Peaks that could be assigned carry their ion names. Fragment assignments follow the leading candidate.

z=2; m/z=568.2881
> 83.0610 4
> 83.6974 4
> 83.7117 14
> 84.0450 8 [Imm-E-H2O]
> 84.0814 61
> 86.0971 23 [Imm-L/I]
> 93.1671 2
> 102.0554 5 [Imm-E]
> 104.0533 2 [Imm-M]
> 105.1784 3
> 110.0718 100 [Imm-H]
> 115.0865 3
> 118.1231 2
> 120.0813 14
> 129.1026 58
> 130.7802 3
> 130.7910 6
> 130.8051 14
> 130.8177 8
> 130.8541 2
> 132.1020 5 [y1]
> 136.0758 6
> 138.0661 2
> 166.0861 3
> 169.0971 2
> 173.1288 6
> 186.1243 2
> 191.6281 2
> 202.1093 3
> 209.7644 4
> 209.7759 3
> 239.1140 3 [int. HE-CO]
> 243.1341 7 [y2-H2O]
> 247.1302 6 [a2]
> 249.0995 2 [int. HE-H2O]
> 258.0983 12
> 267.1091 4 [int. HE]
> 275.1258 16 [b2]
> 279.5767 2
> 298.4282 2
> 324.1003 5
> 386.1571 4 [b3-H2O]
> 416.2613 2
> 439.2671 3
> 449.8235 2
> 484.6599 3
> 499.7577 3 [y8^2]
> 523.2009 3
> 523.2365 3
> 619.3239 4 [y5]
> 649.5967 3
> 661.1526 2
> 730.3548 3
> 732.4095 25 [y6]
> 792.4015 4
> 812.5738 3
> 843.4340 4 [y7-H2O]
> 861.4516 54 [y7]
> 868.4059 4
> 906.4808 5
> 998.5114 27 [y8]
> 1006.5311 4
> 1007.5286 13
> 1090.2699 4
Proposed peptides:
  HHELRAMEL, probability 99%
Matched intensity: 49%
Cleavages seen: 5 of 8
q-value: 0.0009
Protein match: Mothers against decapentaplegic homolog 3 (SMAD3, P84022)
Residues: 100-108
Measured neutral mass: 1134.562 Da

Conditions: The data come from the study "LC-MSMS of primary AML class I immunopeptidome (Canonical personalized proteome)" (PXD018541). The sample was obtained from Homo sapiens. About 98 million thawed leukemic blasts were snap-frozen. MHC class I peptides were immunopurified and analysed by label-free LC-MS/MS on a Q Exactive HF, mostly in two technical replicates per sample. Sample conditions: material: leukemic blasts; clinical group: acute myeloid leukemia; extract: MHC class I peptides. No protease step here; the peptides were measured undigested. Tandem mass spectra were obtained on Q Exactive HF.